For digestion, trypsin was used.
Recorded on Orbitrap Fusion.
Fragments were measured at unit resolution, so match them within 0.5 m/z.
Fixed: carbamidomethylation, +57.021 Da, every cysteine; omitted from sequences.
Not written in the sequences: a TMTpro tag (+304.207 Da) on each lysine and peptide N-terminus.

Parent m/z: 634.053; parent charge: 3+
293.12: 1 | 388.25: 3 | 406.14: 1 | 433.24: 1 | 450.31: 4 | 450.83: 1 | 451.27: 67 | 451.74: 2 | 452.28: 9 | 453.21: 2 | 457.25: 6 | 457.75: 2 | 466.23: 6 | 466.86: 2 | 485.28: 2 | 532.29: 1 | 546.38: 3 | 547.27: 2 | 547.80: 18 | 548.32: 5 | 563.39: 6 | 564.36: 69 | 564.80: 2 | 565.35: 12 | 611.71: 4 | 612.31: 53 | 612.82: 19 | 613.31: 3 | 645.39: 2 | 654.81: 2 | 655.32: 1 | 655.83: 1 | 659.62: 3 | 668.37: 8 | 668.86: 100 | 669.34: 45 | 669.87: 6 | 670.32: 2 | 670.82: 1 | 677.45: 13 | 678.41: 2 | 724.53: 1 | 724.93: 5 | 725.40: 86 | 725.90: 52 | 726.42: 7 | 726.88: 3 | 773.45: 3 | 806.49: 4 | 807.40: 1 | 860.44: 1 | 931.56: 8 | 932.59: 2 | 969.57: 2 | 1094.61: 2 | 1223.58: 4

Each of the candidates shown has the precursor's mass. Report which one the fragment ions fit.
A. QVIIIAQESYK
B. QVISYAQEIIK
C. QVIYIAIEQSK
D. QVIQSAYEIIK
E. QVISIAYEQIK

Candidate D, QVIQSAYEIIK.

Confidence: almost certain, 99%
Fragment assignments: 668.86 -> b9^2 | 725.40 -> b10^2 | 564.36 -> y2 | 451.27 -> y1 | 612.31 -> b8^2 | 547.80 -> b7^2 | 677.45 -> y3 | 931.56 -> b6 | 466.23 -> b6^2 | 457.25 -> b6-H2O^2 | 806.49 -> y4 | 1223.58 -> b8 | 546.38 -> y2-H2O | 773.45 -> b4 | 678.41 -> y3 isotope | 645.39 -> b3 | 932.59 -> b6 isotope | 969.57 -> y5 | 485.28 -> y5^2 | 564.80 -> y7^2 | 1094.61 -> b7 | 547.27 -> y2-H2O isotope | 807.40 -> y4 isotope | 860.44 -> b5 | 532.29 -> b2